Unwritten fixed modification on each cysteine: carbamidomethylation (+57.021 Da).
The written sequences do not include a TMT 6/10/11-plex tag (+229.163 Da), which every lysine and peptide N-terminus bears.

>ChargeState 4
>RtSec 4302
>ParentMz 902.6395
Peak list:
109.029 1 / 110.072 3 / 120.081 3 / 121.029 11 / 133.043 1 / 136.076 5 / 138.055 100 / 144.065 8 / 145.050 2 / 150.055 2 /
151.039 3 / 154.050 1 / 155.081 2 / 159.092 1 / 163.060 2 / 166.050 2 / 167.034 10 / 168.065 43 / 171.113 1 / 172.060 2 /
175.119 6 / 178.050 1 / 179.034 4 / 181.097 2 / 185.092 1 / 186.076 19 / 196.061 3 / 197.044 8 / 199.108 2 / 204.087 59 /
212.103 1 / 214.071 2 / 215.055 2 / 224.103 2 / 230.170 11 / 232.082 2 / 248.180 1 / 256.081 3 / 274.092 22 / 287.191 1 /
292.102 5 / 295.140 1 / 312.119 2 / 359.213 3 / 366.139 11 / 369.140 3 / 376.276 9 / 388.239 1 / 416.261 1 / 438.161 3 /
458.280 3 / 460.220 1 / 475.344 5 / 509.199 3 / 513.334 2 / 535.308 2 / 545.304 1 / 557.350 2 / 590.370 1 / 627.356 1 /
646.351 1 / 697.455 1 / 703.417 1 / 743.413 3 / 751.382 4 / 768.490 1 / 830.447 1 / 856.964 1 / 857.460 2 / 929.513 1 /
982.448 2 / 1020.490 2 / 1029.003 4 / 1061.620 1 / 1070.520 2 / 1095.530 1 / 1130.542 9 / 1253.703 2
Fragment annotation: 138.055 (ox HexNAc fragment), 204.087 (ox HexNAc), 168.065 (ox HexNAc-2H2O), 274.092 (ox NeuAc-H2O), 186.076 (ox HexNAc-H2O), 230.170 (cleaved tag), 366.139 (ox HexHexNAc), 1130.542 (Y1++), 144.065 (ox HexNAc fragment), 175.119 (y1), 292.102 (ox NeuAc), 751.382 (b5), 1029.003 (Y0++), 120.081 (imm F), 535.308 (b3), 982.448 (b7), 416.261 (y3), 133.043 (imm C(cam)), 646.351 (y5), 388.239 (b2), 545.304 (y4), 287.191 (b1), 1095.530 (b8)
Possible identities:
1) GTFTDCALAN(HexNAc3Hex4NeuAc1)MTEQIR at M+2 (very likely, 90%)
Modifications: an N-glycan of composition HexNAc3Hex4NeuAc1 on N10
Calculated mass: 3604.5369 Da
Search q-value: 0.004
Protein match: Collagen alpha-2(VI) chain (COL6A2, P12110)
Protein's organism: Homo sapiens
Neutral mass: 3606.529 Da (M+2 peak)
Stretches of unproven order: T4-D5, C6-A7, A9-M11, Q14-I15

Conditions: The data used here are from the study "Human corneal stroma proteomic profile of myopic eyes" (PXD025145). Source organism: Homo sapiens. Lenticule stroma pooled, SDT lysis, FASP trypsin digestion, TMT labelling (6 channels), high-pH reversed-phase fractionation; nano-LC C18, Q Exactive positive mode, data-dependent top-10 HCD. Experimental condition: run type: fraction series; material: corneal stroma tissue (surgical lenticule); clinical group: myopia; tmt channels: low myopia (3 pools) and high myopia (3 pools); fraction: fraction 5. Digest: trypsin. The peptide ions were fragmented by HCD; the mass spectrometer was Q Exactive.